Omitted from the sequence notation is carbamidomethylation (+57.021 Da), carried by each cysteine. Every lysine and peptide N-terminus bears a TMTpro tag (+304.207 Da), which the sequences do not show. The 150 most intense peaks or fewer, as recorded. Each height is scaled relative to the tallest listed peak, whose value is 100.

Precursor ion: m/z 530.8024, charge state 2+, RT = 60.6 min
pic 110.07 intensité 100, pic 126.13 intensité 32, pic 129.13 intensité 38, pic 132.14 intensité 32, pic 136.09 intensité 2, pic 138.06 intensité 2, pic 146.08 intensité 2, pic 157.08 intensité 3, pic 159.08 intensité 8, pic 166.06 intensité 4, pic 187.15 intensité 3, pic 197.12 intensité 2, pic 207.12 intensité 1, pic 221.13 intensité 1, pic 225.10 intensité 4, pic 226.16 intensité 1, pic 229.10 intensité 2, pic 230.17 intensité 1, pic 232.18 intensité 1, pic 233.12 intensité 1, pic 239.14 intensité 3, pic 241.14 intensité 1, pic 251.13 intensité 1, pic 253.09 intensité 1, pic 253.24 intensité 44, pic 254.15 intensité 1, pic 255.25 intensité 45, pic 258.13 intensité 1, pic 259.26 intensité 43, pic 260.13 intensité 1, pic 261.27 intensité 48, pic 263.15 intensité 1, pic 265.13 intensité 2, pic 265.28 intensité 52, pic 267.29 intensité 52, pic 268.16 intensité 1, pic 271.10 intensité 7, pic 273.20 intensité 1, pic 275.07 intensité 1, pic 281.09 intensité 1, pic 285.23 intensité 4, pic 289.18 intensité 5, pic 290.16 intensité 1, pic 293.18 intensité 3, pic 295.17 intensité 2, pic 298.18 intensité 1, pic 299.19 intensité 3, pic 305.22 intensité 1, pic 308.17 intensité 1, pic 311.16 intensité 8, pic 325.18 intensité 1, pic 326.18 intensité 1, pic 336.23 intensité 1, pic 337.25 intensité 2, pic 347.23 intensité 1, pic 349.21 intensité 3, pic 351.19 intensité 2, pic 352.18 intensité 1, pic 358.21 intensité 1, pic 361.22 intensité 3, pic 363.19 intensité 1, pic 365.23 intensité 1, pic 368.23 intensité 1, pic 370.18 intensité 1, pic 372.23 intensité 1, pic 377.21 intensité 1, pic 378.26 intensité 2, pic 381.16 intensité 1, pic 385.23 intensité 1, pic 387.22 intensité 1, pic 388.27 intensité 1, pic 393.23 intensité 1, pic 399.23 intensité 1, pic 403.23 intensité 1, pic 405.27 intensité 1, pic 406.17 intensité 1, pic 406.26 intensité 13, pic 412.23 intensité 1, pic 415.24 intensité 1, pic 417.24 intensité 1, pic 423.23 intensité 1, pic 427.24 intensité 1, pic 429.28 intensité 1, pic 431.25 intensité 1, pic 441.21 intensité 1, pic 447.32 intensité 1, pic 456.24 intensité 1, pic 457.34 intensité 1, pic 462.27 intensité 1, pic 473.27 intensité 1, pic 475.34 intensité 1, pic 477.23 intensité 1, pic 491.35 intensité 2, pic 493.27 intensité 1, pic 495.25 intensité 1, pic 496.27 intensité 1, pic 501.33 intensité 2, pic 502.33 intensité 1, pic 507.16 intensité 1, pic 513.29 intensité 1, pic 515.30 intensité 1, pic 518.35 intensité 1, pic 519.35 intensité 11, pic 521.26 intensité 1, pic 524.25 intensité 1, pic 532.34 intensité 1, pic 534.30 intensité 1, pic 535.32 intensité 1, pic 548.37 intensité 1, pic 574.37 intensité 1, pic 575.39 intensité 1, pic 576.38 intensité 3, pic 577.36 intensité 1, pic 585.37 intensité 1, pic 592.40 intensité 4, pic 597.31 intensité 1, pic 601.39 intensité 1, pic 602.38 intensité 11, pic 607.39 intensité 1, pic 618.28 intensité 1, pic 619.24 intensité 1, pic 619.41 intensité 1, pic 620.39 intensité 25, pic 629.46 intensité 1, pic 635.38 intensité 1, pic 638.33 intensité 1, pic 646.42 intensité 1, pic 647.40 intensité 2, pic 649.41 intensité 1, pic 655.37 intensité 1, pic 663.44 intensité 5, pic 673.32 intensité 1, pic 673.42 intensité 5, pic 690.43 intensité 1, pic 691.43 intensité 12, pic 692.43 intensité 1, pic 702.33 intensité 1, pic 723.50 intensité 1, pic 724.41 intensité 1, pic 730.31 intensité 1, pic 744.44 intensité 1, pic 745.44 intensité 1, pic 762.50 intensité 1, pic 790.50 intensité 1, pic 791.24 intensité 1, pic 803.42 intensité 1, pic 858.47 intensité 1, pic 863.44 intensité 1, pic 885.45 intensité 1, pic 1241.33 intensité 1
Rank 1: TLTAVHD
Certainty: strong
Precursor mass error: +1.6 ppm
Intensity explained: 43%
Backbone bonds with an ion: 5 of 6
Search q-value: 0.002
Residues the ladder does not order: H6-D7
Fragment assignments:
ion	m/z
immonium H	110.07
tag reporter	126.13
tag reporter	129.13
tag reporter	132.14
y_2-H2O	253.09
y_2	271.10
cleaved tag	305.22
int AVH	308.17
y_3	370.18
a_1	378.26
b_1	406.26
y_4	441.21
a_2	491.35
b_2	519.35
y_5-H2O	524.25
a_3	592.40
b_3-H2O	602.38
b_3	620.39
a_4	663.44
b_4-H2O	673.42
b_4	691.43
b_4 isotope	692.43
a_5	762.50
b_5	790.50

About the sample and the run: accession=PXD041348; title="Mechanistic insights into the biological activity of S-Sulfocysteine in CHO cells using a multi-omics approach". Sample organism: Cricetulus griseus. Recorded for this sample: run type: fraction series; strain: CHO-K1 GS; material: cells; extract: tryptic peptides, high pH reversed-phase fraction; fraction: fraction 2. The peptides come from proteins digested with trypsin. Acquisition instrument: timsTOF Pro.